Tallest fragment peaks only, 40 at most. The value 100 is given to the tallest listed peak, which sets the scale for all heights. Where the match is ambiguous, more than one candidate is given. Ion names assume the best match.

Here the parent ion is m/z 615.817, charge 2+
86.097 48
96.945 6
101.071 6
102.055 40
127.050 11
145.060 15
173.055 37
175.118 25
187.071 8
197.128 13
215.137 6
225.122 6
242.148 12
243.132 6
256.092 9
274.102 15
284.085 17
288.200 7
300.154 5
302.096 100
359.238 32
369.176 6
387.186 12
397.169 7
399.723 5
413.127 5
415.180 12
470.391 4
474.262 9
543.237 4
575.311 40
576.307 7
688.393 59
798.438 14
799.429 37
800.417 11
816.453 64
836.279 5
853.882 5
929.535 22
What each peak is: 175.12 = y1 +R, 288.20 = y2 +L, 359.24 = y3 +A, 474.26 = y4 +D, 575.31 = y5 +T, 688.39 = y6 +L, 816.45 = y7 +Q, 929.54 = y8 +I, 173.06 = b2 +N[+0.9840]G, 302.10 = b3 +E, 415.18 = b4 +I, 543.24 = b5 +Q, 798.44 = y7-18, 799.43 = y7-17, 399.72 = y7-18^2, 284.09 = b3-18, 397.17 = b4-18, 145.06 = a2, 274.10 = a3, 387.19 = a4, 187.07 = internal GE, 197.13 = internal LT-18, 215.14 = internal LT, 225.12 = internal EI-18, 242.15 = internal IQ, 243.13 = internal EI, 300.15 = internal GEI, 86.10 = imm(L/I), 101.07 = imm(Q), 102.06 = imm(E)
Assignment: N[+0.9840]GEIQLTDALR
How sure: confident
Other possibilities: n/a
Mods: deamidation on N1
Chemical formula: C51H87N15O20
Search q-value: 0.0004
From protein: UTP--glucose-1-phosphate uridylyltransferase (galU, A0A0K2GG59)
Precursor neutral mass: 1229.619 Da
Order not fixed by the main ion series: N1-G2

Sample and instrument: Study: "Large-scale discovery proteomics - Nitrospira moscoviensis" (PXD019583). Organism(s): Nitrospira moscoviensis. Sample details: run type: fraction series; strain: M-1; genome: NZ_CP011801.1; material: cells; medium: NOB mineral salts medium with nitrite; setting: membrane bioreactor, steady state; extract: soluble protein fraction, high pH reversed-phase fractionated; fraction: high pH fraction 2. Protein cleavage by trypsin. The experiment used Q Exactive as its mass spectrometer.